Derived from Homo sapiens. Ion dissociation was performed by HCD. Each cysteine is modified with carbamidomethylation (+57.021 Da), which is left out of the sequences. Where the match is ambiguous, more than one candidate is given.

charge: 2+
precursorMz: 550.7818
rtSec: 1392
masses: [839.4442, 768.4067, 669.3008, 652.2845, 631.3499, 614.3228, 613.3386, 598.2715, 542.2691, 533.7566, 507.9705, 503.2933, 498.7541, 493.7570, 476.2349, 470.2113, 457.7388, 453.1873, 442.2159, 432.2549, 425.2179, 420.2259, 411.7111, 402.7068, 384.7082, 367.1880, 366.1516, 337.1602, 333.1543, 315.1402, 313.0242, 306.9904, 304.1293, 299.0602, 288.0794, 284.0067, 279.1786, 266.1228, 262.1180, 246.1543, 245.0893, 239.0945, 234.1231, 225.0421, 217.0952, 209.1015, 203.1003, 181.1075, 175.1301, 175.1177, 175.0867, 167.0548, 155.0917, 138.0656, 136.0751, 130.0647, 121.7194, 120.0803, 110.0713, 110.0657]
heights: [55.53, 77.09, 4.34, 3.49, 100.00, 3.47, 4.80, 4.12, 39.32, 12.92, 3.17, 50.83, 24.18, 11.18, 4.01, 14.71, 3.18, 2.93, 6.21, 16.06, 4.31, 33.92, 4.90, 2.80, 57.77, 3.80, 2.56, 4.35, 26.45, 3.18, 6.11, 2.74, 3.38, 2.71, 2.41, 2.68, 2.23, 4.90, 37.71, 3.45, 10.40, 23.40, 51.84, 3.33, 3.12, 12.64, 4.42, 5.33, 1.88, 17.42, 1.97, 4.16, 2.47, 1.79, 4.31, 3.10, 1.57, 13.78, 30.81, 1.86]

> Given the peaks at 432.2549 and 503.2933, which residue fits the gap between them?
The spacing comes out at 71.0384. That corresponds to alanine (A), residue mass 71.0371.

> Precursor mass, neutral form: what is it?
Multiplying (m/z − 1.00728) by 2 gives a neutral mass of 1099.549 Da.

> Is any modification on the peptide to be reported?
No, none.

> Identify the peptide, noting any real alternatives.
NFAHQASVAR
Certainty: secure, 99%

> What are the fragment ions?
631.3499: y6 | 768.4067: y7 | 384.7082: y7++ | 839.4442: y8 | 234.1231: a2 | 503.2933: y5 | 542.2691: parent-NH3++ | 262.1180: b2 | 420.2259: y8++ | 110.0713: H immonium | 333.1543: b3 | 175.1177: y1 | 432.2549: y4 | 470.2113: b4 | 120.0803: F immonium | 209.1015: AH internal | 493.7570: y9++ | 245.0893: b2-NH3 | 442.2159: a4 | 181.1075: AH-CO internal | 266.1228: HQ internal | 411.7111: y8-NH3++ | 613.3386: y6-H2O | 337.1602: AHQ internal | 669.3008: b6 | 598.2715: b5 | 652.2845: b6-NH3 | 614.3228: y6-NH3 | 246.1543: y2 | 315.1402: b3-H2O | 453.1873: b4-NH3

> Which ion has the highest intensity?
Identity of m/z 631.3499: y6 - the last 6 residues (QASVAR), charge 1+.